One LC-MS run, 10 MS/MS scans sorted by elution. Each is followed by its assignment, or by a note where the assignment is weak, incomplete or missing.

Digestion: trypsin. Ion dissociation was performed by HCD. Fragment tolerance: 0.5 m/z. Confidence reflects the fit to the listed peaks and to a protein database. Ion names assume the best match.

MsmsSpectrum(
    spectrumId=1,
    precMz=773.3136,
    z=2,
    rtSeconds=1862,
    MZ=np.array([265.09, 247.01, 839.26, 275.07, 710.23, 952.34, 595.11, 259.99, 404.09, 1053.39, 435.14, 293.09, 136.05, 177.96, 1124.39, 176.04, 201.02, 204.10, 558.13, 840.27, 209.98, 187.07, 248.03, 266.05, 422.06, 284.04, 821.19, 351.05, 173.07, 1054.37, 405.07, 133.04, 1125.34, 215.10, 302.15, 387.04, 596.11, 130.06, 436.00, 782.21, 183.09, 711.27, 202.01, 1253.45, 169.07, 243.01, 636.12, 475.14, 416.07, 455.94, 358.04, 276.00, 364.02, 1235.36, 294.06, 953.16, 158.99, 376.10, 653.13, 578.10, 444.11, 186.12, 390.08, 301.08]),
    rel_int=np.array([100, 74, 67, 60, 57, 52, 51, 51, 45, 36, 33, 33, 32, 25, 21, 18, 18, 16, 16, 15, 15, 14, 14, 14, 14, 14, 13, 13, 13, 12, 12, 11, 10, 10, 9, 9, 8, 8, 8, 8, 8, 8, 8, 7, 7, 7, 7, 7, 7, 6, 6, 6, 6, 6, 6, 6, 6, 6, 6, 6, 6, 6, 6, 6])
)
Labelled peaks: -
Hits: not identified

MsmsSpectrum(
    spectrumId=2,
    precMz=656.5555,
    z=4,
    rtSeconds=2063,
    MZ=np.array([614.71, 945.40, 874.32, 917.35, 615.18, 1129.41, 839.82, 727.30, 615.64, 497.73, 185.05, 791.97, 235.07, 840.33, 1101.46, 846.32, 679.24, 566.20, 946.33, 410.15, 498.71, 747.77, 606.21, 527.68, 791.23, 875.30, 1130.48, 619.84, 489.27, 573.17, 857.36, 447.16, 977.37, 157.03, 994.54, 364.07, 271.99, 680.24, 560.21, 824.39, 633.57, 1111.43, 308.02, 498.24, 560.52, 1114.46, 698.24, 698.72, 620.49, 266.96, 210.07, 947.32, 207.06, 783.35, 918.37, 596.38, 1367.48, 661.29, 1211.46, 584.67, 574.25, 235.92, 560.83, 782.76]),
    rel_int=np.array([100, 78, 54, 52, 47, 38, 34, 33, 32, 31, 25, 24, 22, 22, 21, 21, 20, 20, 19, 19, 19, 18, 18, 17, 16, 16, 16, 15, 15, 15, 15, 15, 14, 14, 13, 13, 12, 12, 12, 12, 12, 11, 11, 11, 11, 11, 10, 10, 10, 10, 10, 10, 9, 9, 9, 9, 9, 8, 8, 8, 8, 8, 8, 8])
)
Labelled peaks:
m/z 271.99: y2
m/z 596.38: y5
m/z 857.36: y7
m/z 994.54: y8
m/z 497.73: y8^2+
m/z 614.71: y10^2+
m/z 747.77: y12^2+
m/z 791.23: y13^2+
m/z 839.82: y14^2+
m/z 560.52: y14^3+
m/z 573.17: b4
m/z 727.30: b6
m/z 364.07: b6^2+
m/z 874.32: b7
m/z 945.40: b8
m/z 1129.41: b10
m/z 698.24: b12^2+
m/z 157.03: y1-H2O
m/z 410.15: y3-H2O
m/z 1114.46: y9-NH3
m/z 1211.46: y10-NH3
m/z 1111.43: b10-H2O
m/z 846.32: a7
m/z 917.35: a8
m/z 1101.46: a10
m/z 679.24: y11^2+ or y6-H2O
m/z 977.37: y17^2+ or y8-NH3
m/z 875.30: b7 iso1
m/z 946.33: b8 iso1
m/z 1130.48: b10 iso1
Hits:
1. C(pyrocam)IC(cam)RPGFAPSHEPHHC(cam)TPARPR, 70%
2. something else, 30%

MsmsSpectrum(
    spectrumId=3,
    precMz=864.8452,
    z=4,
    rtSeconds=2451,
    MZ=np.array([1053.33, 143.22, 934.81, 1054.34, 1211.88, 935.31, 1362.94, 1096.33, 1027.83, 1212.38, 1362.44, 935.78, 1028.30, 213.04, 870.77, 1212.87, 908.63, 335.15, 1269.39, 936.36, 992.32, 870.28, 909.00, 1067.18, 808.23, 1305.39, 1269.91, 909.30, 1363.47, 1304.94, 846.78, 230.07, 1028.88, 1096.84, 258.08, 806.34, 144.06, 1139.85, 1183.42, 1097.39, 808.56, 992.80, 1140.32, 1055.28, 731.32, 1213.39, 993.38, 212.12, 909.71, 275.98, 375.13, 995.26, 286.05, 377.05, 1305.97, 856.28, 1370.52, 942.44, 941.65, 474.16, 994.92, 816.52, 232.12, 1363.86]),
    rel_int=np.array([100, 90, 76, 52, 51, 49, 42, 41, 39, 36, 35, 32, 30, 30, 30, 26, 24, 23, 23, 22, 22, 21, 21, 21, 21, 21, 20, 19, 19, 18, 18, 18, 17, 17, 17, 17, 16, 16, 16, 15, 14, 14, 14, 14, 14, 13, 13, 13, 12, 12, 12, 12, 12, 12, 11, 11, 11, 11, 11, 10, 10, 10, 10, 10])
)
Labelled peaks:
m/z 335.15: y2
m/z 1053.33: y8
m/z 806.34: y12^2+
m/z 934.81: y15^2+
m/z 992.32: y16^2+
m/z 1027.83: y17^2+
m/z 1096.84: y18^2+
m/z 1139.85: y19^2+
m/z 1183.42: y20^2+
m/z 1211.88: y21^2+
m/z 808.56: y21^3+
m/z 1269.39: y22^2+
m/z 846.78: y22^3+
m/z 1305.39: y23^2+
m/z 1362.94: y24^2+
m/z 909.00: y24^3+
m/z 995.26: y26^3+
m/z 258.08: b2
m/z 474.16: b4
m/z 143.22: a1
m/z 230.07: a2
m/z 870.77: y13^2+ or y23^3+
m/z 1067.18: b20^2+ or y28^3+
m/z 1054.34: y8 iso1
Hits:
1. (cam)-LSTDC(cam)VDADGSSHADGAEWTRDPC(cam)TAC(cam)EC(cam)R, 35%
2. LSTD(cam)C(cam)VDADGSSHADGAEWTRDPC(cam)TAC(cam)EC(cam)R, 10%
3. something else, 55%
Too few site-determining ions to place the modification firmly.

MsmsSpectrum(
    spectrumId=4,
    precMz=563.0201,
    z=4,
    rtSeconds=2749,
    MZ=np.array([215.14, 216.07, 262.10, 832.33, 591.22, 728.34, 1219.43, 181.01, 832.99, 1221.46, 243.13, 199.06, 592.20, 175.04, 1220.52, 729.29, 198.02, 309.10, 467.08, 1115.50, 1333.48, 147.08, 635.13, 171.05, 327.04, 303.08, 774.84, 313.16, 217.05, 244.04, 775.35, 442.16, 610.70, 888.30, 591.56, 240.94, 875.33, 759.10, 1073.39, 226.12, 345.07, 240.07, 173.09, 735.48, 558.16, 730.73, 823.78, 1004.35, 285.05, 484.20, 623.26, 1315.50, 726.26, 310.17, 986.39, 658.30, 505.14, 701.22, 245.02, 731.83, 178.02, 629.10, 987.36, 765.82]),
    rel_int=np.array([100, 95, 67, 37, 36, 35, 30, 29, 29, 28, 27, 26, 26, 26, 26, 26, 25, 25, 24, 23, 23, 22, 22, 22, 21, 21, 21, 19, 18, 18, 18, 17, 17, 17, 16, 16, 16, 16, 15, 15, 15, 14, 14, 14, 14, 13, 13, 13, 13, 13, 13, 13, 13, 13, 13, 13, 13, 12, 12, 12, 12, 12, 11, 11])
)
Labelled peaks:
m/z 147.08: y1
m/z 262.10: y2
m/z 591.22: y5
m/z 728.34: y6
m/z 875.33: y7
m/z 1004.35: y8
m/z 610.70: y10^2+
m/z 1333.48: y11
m/z 774.84: y13^2+
m/z 832.33: y14^2+
m/z 243.13: b2
m/z 701.22: b6
m/z 623.26: b11^2+
m/z 986.39: y8-H2O
m/z 1115.50: y9-H2O
m/z 215.14: a2
Hits:
1. IESQENSKLSQ(deam)EFHSLEDK, 80%
2. IESQEN(deam)SKLSQEFHSLEDK, 10%
Too few site-determining ions to place the modification firmly.

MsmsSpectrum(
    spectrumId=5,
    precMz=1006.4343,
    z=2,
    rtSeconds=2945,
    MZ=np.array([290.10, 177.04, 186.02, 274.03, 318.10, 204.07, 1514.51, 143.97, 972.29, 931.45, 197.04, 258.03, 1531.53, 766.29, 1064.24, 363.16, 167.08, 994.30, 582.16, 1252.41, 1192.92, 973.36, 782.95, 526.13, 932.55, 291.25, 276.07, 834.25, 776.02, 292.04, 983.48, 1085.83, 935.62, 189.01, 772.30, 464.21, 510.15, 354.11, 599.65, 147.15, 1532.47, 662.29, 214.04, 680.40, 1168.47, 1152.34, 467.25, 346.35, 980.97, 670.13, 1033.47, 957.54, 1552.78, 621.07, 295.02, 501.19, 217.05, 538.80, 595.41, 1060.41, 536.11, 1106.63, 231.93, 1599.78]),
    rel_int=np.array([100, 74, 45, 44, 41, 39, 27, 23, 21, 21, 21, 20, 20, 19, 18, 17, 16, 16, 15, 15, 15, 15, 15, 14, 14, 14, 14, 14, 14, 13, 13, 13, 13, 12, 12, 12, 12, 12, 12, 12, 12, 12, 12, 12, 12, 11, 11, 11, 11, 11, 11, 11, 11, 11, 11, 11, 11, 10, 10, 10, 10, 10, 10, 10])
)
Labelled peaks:
m/z 147.15: y1
m/z 276.07: y2
m/z 363.16: y3
m/z 526.13: y4
m/z 972.29: y8
m/z 1531.53: y14
m/z 766.29: y14^2+
m/z 318.10: b2
m/z 258.03: y2-H2O
m/z 1514.51: y14-NH3
m/z 177.04: a1
m/z 290.10: a2
m/z 510.15: a4
m/z 973.36: y8 iso1
m/z 1532.47: y14 iso1
Hits:
1. (cam)-FIYGGC(cam)NGNGNQFYSEK, 70%
2. something else, 30%

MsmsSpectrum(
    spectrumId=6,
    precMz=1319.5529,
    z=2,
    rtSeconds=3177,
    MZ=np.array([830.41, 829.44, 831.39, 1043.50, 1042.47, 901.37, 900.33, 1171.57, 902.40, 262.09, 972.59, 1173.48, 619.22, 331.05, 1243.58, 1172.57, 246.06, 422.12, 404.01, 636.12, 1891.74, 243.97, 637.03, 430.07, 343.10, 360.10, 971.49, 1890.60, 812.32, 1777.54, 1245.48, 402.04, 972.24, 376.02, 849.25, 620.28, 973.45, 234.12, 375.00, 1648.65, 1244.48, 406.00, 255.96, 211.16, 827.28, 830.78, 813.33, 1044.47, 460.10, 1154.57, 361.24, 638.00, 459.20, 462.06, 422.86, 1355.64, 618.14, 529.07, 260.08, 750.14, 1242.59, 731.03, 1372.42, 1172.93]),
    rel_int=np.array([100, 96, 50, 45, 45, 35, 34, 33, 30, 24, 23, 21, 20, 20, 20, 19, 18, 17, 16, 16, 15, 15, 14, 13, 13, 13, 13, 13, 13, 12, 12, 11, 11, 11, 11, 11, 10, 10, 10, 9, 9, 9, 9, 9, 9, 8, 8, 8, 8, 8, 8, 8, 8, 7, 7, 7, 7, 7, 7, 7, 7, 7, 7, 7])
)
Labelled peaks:
m/z 246.06: y2
m/z 360.10: y3
m/z 459.20: y4
m/z 619.22: y5
m/z 829.44: y7
m/z 900.33: y8
m/z 971.49: y9
m/z 1042.47: y10
m/z 1171.57: y11
m/z 1242.59: y12
m/z 262.09: b2
m/z 422.12: b3
m/z 636.12: b5
m/z 343.10: y3-NH3
m/z 812.32: y7-NH3
m/z 1154.57: y11-NH3
m/z 243.97: b2-H2O
m/z 404.01: b3-H2O
m/z 618.14: b5-H2O
m/z 234.12: a2
m/z 813.33: y7-NH3 iso1
m/z 1172.57: y11 iso1
Hits:
1. (carb)-MSC(cam)VDINEC(cam)DEAEAAAPLC(cam)VNAR, 75%
2. something else, 25%

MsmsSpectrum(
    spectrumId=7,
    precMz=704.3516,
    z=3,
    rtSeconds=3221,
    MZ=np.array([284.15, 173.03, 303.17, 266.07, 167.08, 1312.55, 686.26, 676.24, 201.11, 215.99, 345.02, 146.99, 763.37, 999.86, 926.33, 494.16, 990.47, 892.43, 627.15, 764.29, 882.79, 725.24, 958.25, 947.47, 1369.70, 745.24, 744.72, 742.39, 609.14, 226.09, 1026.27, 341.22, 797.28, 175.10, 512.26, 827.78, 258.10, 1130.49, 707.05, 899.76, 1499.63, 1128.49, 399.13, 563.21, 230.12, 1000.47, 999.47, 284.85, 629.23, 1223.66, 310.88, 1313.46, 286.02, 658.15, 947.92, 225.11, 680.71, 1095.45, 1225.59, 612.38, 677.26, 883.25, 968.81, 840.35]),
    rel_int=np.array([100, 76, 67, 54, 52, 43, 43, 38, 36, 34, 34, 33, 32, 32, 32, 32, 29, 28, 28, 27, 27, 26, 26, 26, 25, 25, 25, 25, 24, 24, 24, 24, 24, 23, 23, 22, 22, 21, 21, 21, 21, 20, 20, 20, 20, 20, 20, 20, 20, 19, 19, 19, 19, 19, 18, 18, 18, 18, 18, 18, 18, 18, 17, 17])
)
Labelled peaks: -
Hits: unassigned

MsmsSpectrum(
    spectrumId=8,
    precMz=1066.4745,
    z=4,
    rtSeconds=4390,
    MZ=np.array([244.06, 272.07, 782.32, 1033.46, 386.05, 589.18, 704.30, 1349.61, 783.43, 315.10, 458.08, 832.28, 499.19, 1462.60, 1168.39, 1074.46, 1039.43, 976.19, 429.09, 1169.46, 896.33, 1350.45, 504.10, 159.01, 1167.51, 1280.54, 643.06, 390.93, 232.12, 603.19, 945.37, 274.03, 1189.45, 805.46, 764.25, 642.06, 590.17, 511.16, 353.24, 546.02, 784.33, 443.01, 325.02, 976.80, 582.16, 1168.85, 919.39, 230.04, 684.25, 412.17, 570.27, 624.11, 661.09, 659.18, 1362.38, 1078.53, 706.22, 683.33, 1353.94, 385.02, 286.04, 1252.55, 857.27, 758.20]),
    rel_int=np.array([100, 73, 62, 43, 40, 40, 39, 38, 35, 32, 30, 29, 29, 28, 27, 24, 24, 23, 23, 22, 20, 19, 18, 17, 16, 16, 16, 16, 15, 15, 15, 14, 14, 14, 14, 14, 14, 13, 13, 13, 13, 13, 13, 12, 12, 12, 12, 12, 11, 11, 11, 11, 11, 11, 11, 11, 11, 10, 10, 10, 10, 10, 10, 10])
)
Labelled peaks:
m/z 429.09: y4
m/z 589.18: y5
m/z 704.30: y6
m/z 832.28: y7
m/z 945.37: y8
m/z 1074.46: y9
m/z 1189.45: y10
m/z 1349.61: y11
m/z 1462.60: y12
m/z 896.33: y15^2+
m/z 1168.39: y20^2+
m/z 1362.38: y23^2+
m/z 272.07: b2
m/z 458.08: b3
m/z 683.33: b5
m/z 782.32: b6
m/z 1039.43: b8
m/z 1167.51: b9
m/z 1280.54: b10
m/z 315.10: y3-NH3
m/z 412.17: y4-NH3
m/z 764.25: b6-H2O
m/z 244.06: a2
m/z 1252.55: a10
m/z 159.01: imm(W)
m/z 590.17: y5 iso1
m/z 783.43: b6 iso1
m/z 1350.45: y11 iso1
Hits:
1. (cam)-DVWKPVPC(cam)QIC(cam)VC(cam)DNGNVLC(cam)DDVIC(cam)DELKDC(cam)PNAK, 65%
2. D(cam)VWKPVPC(cam)QIC(cam)VC(cam)DNGNVLC(cam)DDVIC(cam)DELKDC(cam)PNAK, 5%
3. something else, 30%
Too few site-determining ions to place the modification firmly.

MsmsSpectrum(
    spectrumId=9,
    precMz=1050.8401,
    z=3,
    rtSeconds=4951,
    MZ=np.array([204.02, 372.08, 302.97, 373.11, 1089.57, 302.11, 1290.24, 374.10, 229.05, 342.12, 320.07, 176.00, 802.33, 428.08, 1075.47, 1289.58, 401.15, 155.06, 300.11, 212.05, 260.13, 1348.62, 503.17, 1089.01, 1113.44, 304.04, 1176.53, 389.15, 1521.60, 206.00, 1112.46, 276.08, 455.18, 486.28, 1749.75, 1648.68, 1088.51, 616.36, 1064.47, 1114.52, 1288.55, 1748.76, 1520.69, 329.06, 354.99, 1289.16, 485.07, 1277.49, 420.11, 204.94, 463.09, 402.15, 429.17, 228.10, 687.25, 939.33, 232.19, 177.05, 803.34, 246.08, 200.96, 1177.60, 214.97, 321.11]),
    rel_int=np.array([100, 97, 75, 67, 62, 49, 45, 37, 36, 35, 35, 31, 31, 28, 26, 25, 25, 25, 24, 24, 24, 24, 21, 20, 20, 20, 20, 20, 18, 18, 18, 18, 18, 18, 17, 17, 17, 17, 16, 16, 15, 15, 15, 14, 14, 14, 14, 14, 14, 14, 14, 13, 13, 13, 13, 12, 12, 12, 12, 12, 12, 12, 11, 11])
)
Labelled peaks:
m/z 276.08: y2
m/z 389.15: y3
m/z 503.17: y4
m/z 616.36: y5
m/z 687.25: y6
m/z 1112.46: y10
m/z 1088.51: y19^2+
m/z 1288.55: y23^2+
m/z 204.02: b1
m/z 302.97: b2
m/z 463.09: b3
m/z 232.19: b3^2+
m/z 372.08: y3-NH3
m/z 176.00: a1
Hits:
1. (carb)-C(cam)VC(cam)LPGFVPSDKPNYC(cam)TPLNTALNLEK, 40%
2. something else, 60%

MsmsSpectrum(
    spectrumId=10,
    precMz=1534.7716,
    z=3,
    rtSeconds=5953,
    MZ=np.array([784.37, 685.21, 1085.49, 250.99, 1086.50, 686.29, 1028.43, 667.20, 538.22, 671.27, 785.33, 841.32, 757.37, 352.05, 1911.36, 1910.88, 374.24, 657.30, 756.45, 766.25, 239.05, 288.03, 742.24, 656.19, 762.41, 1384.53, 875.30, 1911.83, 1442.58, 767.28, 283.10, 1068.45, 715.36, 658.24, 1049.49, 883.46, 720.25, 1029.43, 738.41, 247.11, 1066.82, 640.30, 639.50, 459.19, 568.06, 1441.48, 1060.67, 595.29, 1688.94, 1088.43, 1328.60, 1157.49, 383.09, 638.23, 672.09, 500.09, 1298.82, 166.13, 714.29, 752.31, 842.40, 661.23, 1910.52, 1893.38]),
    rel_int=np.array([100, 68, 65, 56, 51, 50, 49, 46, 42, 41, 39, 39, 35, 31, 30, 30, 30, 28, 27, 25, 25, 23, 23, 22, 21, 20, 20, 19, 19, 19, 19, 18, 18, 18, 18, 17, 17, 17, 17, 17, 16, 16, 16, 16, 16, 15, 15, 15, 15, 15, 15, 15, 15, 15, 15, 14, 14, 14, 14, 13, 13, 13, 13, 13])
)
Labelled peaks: -
Hits: none found